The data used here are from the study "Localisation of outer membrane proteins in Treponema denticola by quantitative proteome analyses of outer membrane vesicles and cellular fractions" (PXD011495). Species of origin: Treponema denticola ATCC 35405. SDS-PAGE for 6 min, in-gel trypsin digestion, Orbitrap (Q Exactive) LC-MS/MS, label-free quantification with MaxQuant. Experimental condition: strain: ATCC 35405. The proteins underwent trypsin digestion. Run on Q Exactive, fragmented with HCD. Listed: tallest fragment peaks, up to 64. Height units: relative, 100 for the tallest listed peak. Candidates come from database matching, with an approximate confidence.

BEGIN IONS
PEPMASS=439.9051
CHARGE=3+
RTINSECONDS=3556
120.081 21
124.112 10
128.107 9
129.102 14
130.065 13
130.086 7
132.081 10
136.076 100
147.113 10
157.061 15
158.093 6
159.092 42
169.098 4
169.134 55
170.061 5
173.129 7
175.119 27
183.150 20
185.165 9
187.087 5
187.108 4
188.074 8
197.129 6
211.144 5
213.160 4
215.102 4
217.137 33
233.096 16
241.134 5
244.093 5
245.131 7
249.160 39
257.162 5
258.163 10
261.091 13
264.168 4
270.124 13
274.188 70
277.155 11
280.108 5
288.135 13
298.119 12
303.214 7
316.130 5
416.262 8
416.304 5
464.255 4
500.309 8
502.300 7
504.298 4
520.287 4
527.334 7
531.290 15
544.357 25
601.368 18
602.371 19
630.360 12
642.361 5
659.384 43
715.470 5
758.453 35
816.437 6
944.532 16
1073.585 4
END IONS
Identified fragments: y1-18 129.10; y1-17 130.09; y1 147.11; Imm-W 159.09; a2 217.14; b2 245.13; y4-17^2 264.17; y2 303.21; y7-17^2 464.26; y4-17 527.33; y4 544.36; y5-17 642.36; y5 659.38; y6 758.45; y7 944.53
Best match: IMEWVDQIRK
How sure: firm
Close rivals: n/a
Modifications: none | Elemental formula: C59H96N16O16S | Theoretical neutral mass: 1316.6911 Da | Mass error: +1.8 ppm | Intensity explained: 27% | Backbone bonds with an ion: 7 of 9 | Source protein: Pyruvate, phosphate dikinase (ppdK, Q73MK7) | Residues: 541-550 | Species: Treponema denticola | Observed mass: 1316.693 Da